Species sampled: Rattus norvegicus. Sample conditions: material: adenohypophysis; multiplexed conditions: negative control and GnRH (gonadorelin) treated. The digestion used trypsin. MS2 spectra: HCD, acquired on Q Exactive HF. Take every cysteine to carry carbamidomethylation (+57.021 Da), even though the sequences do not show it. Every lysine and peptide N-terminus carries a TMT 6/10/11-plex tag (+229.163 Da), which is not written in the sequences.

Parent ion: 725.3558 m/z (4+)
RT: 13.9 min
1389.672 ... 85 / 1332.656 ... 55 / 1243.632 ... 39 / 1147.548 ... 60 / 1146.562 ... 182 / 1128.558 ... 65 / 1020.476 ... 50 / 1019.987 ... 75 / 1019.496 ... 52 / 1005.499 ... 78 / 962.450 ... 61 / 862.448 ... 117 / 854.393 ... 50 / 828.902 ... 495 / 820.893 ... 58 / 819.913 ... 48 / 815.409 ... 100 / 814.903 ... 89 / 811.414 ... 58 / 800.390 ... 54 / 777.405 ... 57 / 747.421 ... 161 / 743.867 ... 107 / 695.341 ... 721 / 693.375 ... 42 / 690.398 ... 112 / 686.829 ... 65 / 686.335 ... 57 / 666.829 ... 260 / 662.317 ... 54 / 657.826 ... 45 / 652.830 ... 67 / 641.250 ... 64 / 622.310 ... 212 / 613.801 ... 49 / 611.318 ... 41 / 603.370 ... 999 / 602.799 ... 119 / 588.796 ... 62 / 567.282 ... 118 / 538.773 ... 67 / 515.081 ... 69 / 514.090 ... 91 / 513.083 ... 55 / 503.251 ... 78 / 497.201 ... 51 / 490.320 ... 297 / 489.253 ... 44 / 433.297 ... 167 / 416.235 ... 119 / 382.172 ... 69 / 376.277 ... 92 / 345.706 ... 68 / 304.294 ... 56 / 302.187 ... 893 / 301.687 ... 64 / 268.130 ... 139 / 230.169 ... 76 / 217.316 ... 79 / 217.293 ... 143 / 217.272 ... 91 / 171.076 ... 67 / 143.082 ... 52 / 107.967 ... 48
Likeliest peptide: GEP(ox)GPQGHAGAQGPP(ox)GPP(ox)GNNGSP(ox)GGK
Match probability: 0.35
Alternatives: another sequence or form (0.65)
Measured neutral mass: 2897.394 Da
Interpreted peaks:
1389.672 ... 85 b13+ / 1332.656 ... 55 b12+ / 1243.632 ... 39 ? / 1147.548 ... 60 ? / 1146.562 ... 182 ? / 1128.558 ... 65 y10-NH3+ / 1020.476 ... 50 ? / 1019.987 ... 75 ? / 1019.496 ... 52 b20++ / 1005.499 ... 78 b8+ / 962.450 ... 61 ? / 862.448 ... 117 ? / 854.393 ... 50 ? / 828.902 ... 495 b16++ / 820.893 ... 58 ? / 819.913 ... 48 ? / 815.409 ... 100 ? / 814.903 ... 89 ? / 811.414 ... 58 b6+ / 800.390 ... 54 b15++ / 777.405 ... 57 ? / 747.421 ... 161 y6+ / 743.867 ... 107 b14++ / 695.341 ... 721 b13++ / 693.375 ... 42 ? / 690.398 ... 112 y5+ / 686.829 ... 65 b13-NH3++ / 686.335 ... 57 b13-H2O++ / 666.829 ... 260 b12++ / 662.317 ... 54 ? / 657.826 ... 45 b12-H2O++ / 652.830 ... 67 ? / 641.250 ... 64 ? / 622.310 ... 212 ? / 613.801 ... 49 ? / 611.318 ... 41 ? / 603.370 ... 999 y4+ / 602.799 ... 119 b11++ / 588.796 ... 62 ? / 567.282 ... 118 b10++ / 538.773 ... 67 b9++ / 515.081 ... 69 ? / 514.090 ... 91 ? / 513.083 ... 55 ? / 503.251 ... 78 b8++ / 497.201 ... 51 ? / 490.320 ... 297 y3+ / 489.253 ... 44 ? / 433.297 ... 167 y2+ / 416.235 ... 119 b2+ / 382.172 ... 69 PP(ox)GN internal / 376.277 ... 92 y1+ / 345.706 ... 68 y5++ / 304.294 ... 56 ? / 302.187 ... 893 y4++ / 301.687 ... 64 ? / 268.130 ... 139 P(ox)GP internal / 230.169 ... 76 tag ion / 217.316 ... 79 ? / 217.293 ... 143 ? / 217.272 ... 91 ? / 171.076 ... 67 P(ox)G internal / 143.082 ... 52 P(ox)G-CO internal / 107.967 ... 48 ?